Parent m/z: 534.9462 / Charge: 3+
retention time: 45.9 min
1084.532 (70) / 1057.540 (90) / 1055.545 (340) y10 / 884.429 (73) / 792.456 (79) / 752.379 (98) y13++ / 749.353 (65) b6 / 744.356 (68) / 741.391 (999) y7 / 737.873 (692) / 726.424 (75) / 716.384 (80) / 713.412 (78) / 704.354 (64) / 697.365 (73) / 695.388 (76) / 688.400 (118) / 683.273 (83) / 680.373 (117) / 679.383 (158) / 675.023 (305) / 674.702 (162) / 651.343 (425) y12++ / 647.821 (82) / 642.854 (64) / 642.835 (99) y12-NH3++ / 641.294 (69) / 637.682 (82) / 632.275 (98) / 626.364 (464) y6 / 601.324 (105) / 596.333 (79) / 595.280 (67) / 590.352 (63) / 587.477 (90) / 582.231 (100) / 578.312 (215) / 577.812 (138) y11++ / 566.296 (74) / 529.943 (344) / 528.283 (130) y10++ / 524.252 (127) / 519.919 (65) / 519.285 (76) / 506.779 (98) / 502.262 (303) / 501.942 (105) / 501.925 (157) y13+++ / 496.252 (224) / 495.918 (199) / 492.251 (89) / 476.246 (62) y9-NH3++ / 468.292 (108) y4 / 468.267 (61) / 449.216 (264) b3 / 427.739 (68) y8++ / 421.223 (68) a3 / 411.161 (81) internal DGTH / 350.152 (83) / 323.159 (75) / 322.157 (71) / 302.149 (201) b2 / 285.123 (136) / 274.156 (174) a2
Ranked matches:
* VW[Oxidation]FVSNIDGTHIAK (0.90)
Calculated monoisotopic mass: 1601.8202 Da
Precursor error: -2.1 ppm
Backbone bonds with an ion: 8 of 13
From protein: Glucose-6-phosphate isomerase (GPI, Q3ZBD7)
Position in protein: 181-194
Neutral mass: 1601.817 Da
Stretches of unproven order: S5-N6, G9-T10, H11-K14

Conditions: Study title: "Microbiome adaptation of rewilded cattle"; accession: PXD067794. The sample material stems from Bos taurus. The study examines the gut microbiome of a herd of rewilded cattle foraging on forest plants, grasses and seaweeds, using metagenomics, metaproteomics and plant DNA sequencing. Faecal samples from one collection period were analysed by metaproteomics to see which forages are digested and how microbial functions look. Peptides were generated by digestion with trypsin. Acquired on timsTOF Pro.